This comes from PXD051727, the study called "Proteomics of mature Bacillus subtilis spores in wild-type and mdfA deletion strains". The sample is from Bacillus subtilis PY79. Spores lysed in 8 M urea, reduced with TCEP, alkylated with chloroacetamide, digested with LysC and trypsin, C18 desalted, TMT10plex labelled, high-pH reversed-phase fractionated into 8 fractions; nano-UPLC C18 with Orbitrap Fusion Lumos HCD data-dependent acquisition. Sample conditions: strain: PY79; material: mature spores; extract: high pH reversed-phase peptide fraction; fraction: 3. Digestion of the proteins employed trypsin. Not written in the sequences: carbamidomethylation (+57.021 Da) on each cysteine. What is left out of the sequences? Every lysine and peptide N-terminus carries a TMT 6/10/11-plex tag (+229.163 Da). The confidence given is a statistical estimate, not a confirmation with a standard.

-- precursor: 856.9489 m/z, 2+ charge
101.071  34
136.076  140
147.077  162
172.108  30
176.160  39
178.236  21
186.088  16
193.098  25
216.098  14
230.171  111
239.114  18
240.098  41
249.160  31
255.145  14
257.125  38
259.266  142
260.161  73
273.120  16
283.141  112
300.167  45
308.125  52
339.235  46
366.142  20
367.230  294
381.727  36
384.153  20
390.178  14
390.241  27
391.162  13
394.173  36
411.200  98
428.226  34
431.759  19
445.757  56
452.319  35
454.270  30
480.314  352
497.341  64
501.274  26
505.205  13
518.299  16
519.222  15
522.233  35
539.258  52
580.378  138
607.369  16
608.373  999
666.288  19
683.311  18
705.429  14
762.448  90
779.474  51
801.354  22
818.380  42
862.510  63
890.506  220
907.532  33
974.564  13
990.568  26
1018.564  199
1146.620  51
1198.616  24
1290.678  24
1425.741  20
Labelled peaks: 101.071 [immonium Q] | 136.076 [immonium Y] | 147.077 [y1] | 186.088 [internal-GQ] | 216.098 [internal-QS] | 230.171 [tag ion] | 257.125 [internal-QQ] | 260.161 [y2] | 273.120 [internal-QSG] | 283.141 [internal-QPG] | 308.125 [internal-SGY] | 339.235 [a1] | 367.230 [b1] | 411.200 [internal-QPGQ] | 445.757 [b6^2] | 452.319 [a2] | 480.314 [b2] | 501.274 [b7-NH3^2] | 539.258 [internal-PGQQQ] | 580.378 [a3] | 608.373 [b3] | 705.429 [b4] | 762.448 [b5] | 862.510 [a6] | 890.506 [b6] | 990.568 [a7] | 1018.564 [b7] | 1146.620 [b8] | 1290.678 [b10]
Putative IDs:
#1 HLQPGQQQSGYIQ	firm
Modified residues: only the fixed ones
Molecular formula: C72[13C]4H118N21[15N]O23
Theoretical neutral mass: 1711.8845 Da
Precursor mass error: -0.7 ppm
Cleavages seen: 11 of 12
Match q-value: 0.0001
From protein: Uncharacterized protein YuzM (yuzM, C0H3R1)
Location: 69-81
Taxon: Bacillus subtilis
Measured neutral mass: 1711.883 Da
Order not fixed by the main ion series: S9-G10